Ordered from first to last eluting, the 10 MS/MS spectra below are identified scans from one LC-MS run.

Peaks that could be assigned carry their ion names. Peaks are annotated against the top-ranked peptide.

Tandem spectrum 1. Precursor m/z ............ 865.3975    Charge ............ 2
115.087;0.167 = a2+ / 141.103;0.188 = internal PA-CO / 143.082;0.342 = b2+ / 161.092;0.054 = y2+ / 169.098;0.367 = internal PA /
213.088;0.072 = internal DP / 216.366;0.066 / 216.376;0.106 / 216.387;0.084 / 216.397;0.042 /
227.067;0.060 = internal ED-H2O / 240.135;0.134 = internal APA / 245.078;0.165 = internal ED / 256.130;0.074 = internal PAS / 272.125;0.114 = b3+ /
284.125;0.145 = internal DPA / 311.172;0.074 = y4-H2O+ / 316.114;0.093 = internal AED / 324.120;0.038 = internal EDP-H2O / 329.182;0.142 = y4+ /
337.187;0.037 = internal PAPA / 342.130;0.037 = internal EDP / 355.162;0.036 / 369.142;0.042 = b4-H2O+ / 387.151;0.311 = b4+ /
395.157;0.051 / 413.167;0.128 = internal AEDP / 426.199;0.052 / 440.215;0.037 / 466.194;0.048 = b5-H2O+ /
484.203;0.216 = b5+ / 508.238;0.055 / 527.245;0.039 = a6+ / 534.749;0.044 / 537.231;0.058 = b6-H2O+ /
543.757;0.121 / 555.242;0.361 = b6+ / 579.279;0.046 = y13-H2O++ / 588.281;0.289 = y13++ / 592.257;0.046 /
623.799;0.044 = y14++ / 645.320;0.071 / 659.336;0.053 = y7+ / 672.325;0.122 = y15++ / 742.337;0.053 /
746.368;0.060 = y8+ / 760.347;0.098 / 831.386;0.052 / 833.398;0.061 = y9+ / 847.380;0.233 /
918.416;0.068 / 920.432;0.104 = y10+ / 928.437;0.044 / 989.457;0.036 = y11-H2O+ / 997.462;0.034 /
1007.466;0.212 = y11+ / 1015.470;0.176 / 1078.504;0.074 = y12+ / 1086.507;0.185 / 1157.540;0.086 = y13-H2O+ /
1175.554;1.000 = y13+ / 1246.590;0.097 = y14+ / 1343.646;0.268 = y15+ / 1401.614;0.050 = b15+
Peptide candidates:
1. AAEDPAPASSSSKDSPAAA | 99%
Explained intensity: 78%; Order taken from the database: K13-S15, P16-A17

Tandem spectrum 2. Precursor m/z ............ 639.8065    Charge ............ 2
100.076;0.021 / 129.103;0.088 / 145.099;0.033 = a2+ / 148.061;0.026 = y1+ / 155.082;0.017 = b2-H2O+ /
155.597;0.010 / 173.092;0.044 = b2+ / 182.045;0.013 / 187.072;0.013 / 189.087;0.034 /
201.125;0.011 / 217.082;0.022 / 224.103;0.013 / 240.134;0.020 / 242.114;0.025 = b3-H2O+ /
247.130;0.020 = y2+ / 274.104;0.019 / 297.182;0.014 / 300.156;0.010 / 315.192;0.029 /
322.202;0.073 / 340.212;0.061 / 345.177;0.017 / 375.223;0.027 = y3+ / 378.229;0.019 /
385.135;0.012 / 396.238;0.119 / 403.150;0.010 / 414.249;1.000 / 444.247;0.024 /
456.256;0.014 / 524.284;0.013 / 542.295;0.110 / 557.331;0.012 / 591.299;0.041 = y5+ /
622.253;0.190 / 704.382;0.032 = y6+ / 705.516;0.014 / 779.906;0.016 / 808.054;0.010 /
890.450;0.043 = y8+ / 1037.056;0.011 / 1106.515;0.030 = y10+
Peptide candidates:
1. ATSEGEISEKVE | 90%
Explained intensity: 14%; Order taken from the database: A1-T2, S3-E4, G5-E6, S8-E9

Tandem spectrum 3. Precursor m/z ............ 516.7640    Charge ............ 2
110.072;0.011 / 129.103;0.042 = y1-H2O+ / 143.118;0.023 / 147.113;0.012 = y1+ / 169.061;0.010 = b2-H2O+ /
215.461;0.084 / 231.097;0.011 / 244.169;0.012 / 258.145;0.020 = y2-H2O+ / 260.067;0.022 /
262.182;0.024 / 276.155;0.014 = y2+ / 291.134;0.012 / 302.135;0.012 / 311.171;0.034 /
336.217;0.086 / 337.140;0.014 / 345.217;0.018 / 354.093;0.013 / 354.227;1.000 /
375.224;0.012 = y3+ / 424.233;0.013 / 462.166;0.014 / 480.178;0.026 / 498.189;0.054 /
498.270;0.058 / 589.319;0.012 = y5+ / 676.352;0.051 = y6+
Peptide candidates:
1. EGGISDVVEK | 90%
Explained intensity: 10%; Order taken from the database: E1-I4, D6-V7

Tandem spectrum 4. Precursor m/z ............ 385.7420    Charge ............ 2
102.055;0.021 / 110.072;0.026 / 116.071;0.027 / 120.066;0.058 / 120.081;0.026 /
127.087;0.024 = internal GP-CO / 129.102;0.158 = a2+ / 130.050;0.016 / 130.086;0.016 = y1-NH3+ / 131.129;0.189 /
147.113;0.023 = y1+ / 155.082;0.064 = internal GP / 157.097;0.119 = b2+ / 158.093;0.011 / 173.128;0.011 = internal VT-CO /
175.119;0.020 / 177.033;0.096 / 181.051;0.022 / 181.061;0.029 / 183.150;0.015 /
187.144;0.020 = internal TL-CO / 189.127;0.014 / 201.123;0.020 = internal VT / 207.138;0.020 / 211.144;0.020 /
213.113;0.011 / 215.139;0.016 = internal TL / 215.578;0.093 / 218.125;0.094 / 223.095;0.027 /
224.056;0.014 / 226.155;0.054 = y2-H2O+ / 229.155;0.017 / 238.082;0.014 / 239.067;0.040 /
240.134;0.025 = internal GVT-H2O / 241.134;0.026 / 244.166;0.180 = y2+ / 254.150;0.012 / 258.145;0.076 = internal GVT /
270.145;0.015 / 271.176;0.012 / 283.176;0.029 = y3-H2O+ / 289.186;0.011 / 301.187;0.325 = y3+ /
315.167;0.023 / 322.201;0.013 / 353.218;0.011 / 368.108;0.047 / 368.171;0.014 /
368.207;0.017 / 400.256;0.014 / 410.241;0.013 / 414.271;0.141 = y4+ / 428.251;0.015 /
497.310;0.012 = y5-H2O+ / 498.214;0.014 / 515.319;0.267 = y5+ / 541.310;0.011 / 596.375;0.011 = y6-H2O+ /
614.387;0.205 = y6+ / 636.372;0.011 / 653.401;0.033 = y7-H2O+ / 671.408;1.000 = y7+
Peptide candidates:
1. VGVTLGPK | 99%
Explained intensity: 70%; Order taken from the database: none

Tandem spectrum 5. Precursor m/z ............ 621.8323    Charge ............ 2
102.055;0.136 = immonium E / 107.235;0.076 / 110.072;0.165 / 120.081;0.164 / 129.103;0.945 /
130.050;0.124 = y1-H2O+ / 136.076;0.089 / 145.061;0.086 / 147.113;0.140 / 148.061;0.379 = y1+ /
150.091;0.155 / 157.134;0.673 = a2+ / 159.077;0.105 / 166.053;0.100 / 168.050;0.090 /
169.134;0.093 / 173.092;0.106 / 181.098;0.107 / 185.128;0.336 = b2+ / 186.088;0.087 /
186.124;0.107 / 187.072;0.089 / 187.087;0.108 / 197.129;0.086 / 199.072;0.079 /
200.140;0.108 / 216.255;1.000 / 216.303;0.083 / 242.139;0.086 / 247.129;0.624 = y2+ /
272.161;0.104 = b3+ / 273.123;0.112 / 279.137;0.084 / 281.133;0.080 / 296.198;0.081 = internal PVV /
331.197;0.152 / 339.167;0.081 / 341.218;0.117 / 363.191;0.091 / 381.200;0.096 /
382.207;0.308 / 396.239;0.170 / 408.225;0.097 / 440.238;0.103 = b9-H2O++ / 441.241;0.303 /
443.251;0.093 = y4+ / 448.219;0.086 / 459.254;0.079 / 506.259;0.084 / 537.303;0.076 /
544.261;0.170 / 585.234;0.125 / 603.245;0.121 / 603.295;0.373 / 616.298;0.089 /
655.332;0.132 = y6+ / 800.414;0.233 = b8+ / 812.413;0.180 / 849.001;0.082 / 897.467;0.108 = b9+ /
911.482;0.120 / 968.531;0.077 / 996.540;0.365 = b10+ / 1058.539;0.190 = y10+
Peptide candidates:
1. ALSTSKPDPVVE | 99%
Explained intensity: 33%; Order taken from the database: A1-L2, T4-K6, P7-D8

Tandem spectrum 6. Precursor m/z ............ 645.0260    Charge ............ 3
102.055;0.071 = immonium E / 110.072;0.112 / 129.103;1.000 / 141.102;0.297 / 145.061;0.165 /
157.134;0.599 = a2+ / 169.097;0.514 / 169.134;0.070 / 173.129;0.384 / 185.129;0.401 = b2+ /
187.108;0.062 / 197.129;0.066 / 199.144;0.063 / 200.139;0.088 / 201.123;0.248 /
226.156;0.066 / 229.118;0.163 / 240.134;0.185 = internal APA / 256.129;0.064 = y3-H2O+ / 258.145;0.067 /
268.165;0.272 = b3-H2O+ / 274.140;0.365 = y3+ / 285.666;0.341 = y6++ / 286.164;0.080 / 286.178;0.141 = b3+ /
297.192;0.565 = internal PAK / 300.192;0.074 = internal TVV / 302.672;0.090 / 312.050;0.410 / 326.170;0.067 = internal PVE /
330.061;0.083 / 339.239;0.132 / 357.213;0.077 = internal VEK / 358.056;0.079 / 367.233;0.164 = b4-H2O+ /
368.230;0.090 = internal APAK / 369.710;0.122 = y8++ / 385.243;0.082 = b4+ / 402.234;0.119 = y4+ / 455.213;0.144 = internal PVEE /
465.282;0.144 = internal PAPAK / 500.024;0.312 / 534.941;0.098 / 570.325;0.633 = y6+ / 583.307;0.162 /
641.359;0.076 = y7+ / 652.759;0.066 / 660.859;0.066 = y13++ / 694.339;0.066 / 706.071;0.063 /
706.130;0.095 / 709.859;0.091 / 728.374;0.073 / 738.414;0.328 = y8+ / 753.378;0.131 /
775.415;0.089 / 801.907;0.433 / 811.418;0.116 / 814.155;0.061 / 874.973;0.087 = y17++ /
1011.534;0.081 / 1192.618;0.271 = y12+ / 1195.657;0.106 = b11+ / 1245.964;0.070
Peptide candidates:
1. ALTVVEKPVEEPAPAKPAS | 99%
Explained intensity: 47%; Order taken from the database: A1-L2, V5-E6, P8-E11, P14-A15, P17-S19

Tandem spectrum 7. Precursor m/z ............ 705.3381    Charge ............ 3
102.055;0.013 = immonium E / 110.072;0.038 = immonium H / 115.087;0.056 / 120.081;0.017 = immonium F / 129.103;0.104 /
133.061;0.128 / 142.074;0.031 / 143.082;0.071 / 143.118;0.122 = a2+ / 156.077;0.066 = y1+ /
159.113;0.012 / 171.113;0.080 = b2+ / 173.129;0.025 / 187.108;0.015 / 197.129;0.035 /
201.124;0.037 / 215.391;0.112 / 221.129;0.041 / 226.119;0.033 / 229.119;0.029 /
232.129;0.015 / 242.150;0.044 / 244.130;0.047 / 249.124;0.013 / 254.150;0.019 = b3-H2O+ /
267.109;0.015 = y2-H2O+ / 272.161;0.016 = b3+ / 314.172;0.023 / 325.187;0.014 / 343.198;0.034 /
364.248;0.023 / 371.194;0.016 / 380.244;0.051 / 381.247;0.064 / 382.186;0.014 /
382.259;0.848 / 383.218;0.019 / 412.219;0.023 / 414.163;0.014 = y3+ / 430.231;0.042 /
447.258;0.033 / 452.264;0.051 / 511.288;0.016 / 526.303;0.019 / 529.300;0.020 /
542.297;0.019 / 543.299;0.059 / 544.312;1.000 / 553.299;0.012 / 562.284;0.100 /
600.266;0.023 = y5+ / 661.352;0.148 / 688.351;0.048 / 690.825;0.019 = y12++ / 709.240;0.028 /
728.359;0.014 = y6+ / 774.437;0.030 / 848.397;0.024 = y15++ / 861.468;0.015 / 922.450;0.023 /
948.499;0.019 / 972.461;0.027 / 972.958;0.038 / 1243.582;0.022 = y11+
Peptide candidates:
1. AVTFSDLHTEEGVKSVEEH | 90%
Explained intensity: 12%; Order taken from the database: A1-V2, S5-L7, T9-V13, S15-V16

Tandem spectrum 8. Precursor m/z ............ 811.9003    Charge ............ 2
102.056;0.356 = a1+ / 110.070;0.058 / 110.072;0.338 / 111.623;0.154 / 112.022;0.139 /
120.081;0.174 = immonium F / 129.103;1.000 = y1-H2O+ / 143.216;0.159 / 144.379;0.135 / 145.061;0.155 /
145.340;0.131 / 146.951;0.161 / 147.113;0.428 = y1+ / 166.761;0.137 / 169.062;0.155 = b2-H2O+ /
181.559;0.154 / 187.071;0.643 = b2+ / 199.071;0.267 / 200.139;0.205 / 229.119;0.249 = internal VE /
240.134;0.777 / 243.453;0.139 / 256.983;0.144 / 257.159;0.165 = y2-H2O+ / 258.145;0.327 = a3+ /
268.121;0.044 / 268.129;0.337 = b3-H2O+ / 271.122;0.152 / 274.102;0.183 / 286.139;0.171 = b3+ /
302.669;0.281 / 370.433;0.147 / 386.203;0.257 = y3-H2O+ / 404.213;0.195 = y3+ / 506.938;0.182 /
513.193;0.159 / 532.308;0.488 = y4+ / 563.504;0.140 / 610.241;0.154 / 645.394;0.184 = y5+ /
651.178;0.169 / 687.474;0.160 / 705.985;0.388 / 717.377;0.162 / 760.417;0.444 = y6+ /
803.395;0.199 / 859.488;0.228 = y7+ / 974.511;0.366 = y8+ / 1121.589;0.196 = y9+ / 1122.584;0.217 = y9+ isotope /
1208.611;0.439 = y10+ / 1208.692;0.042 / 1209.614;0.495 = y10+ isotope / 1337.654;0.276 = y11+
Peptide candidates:
1. EGVESFDVDIKEQK | 99%
Explained intensity: 57%; Order taken from the database: E1-G2, E12-Q13

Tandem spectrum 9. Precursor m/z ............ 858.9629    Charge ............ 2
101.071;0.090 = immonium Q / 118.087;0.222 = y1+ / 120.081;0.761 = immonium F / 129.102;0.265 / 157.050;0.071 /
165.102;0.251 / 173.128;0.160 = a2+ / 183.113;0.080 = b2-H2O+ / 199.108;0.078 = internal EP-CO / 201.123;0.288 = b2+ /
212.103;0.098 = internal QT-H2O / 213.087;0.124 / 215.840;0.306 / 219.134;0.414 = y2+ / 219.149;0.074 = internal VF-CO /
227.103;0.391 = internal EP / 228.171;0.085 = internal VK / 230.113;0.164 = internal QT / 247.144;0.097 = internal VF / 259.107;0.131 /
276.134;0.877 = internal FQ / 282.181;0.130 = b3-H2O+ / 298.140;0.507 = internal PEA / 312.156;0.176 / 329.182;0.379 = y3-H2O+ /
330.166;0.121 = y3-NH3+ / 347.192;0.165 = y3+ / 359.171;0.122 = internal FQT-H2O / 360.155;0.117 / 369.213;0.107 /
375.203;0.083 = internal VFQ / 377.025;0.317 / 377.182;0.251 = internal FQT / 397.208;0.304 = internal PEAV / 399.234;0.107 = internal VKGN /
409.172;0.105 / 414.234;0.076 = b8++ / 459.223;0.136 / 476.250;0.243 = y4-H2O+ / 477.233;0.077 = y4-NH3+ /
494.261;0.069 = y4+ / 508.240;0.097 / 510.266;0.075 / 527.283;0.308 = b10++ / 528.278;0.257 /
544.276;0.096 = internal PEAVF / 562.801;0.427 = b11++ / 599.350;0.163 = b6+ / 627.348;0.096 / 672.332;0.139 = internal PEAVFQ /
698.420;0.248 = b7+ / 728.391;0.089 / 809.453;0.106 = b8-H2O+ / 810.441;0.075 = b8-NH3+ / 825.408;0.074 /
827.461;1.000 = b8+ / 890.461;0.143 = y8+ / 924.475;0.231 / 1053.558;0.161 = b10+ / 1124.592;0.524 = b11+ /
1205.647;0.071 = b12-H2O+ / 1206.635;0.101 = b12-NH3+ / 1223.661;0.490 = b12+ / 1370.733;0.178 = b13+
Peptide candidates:
1. VTVKGNVEPEAVFQTV | 99%
Explained intensity: 78%; Order taken from the database: V1-T2, V3-N6, P9-E10

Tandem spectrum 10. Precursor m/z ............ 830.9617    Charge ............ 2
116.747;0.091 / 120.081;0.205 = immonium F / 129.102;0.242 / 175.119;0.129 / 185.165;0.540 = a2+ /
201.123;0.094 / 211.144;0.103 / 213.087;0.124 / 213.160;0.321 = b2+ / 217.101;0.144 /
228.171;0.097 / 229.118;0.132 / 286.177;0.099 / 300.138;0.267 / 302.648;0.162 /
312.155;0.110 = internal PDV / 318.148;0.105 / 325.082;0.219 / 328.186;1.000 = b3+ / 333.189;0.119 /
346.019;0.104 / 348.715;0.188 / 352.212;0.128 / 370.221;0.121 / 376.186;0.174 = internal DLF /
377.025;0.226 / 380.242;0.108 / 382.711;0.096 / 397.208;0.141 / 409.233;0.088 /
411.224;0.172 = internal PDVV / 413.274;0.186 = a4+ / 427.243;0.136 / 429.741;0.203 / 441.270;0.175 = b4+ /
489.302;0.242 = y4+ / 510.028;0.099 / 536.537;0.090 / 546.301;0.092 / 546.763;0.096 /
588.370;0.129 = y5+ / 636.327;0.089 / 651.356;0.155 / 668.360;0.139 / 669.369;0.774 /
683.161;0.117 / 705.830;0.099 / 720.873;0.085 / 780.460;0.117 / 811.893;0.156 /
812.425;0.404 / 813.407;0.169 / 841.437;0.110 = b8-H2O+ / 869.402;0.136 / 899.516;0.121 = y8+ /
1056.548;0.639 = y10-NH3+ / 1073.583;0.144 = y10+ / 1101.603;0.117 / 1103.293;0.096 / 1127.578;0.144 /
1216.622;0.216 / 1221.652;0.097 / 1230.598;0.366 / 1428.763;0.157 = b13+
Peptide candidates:
1. VIDLFSSPDVVKQIT | 99%
Explained intensity: 37%; Order taken from the database: V1-I2, P8-V10, K12-Q13, I14-T15

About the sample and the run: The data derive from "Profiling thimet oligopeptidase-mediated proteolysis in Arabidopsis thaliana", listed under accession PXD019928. The sample was prepared from Arabidopsis thaliana. Sample conditions: strain: Col-0; material: leaf (rosette); genotype: wild type; time: 6 weeks; extract: TCA/acetone extract, SCX peptide enrichment. Digestion was done with trypsin. The measurements were made on Q Exactive HF-X.